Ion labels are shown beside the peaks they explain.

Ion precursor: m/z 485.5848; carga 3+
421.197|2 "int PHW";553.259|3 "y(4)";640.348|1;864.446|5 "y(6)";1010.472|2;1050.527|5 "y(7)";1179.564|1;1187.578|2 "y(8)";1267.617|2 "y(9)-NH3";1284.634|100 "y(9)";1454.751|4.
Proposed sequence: GLPHWPK[+86.0368]YDQK
Confidence: 85%
Lower-ranked matches: n/a
PTMs: hydroxyisobutyrylation on K7 | Share of listed intensity explained: 93% | Cleavages seen: 5 of 10 | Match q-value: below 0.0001 | From protein: Carboxylesterase 1F (Ces1f, Q91WU0) | Observed mass: 1453.733 Da | Residues the ladder does not order: G1-L2, P6-K7, Y8-K11

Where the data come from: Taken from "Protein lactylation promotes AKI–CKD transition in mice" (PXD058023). Sample source (organism): Mus musculus. Sample details: material: kidney. Enzyme used for proteolysis: trypsin. The data come from timsTOF Pro. The peak lists were processed by MaxQuant, which moves fragments of known charge to their 1+ m/z.